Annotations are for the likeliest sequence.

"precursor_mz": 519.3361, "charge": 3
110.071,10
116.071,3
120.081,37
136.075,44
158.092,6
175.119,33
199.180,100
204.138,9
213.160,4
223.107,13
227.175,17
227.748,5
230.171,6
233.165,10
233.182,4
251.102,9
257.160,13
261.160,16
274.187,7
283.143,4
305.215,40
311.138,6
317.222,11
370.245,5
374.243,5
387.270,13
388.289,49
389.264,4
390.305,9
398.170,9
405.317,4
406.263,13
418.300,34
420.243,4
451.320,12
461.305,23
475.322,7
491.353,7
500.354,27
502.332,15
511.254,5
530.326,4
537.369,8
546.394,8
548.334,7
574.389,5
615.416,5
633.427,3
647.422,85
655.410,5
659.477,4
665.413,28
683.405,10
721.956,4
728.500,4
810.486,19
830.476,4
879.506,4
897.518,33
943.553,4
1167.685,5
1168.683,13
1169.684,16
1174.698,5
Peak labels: 175.119 = y1+ +R, 274.187 = y2+ +V, 387.270 = y3+ +I, 500.354 = y4+ +L, 647.422 = y5+ +F, 810.486 = y6+ +Y, 897.518 = y7+ +S, 665.413 = y8++ +K[TMTpro], 721.956 = y9++ +I, 227.175 = b2+ +LI, 659.477 = b3+ +K[TMTpro], 158.092 = y1-NH3+, 257.160 = y2-NH3+, 370.245 = y3-NH3+, 879.506 = y7-H2O+, 728.500 = b4-H2O+, 199.180 = a2+, 213.160 = int IV, 223.107 = int SY-CO, 233.165 = int FL-CO, 251.102 = int SY, 261.160 = int FL, 283.143 = int YF-CO, 311.138 = int YF, 374.243 = int FLI, 398.170 = int SYF, 511.254 = int SYFL, 546.394 = int IK[TMTpro], 615.416 = int IK[TMTpro]S-H2O, 633.427 = int IK[TMTpro]S, 683.405 = int K[TMTpro]SY, 830.476 = int K[TMTpro]SYF, 120.081 = Imm-F, 136.075 = Imm-Y, 305.215 = whole tag
Proposed sequence: LIK[TMTpro]SYFLIVR
Conf.: very strong, 99%
Formula: C70[13C]7H127N15[15N]2O16
Intensity explained: 68%
Bond coverage: 9 of 9
Protein's organism: Homo sapiens
Measured neutral mass: 1554.986 Da

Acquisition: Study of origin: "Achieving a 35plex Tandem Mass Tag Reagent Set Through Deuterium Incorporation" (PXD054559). Sample organism: Homo sapiens. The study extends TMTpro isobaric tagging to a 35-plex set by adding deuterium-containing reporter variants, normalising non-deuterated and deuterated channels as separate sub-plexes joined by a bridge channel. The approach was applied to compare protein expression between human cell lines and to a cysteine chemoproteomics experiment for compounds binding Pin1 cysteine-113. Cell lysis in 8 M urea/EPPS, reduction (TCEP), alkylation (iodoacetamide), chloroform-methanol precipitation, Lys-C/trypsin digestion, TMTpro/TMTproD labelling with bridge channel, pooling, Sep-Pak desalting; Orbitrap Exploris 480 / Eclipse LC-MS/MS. Sample details: material: cells. The protein sample was treated with trypsin for digestion. Frag. method: HCD.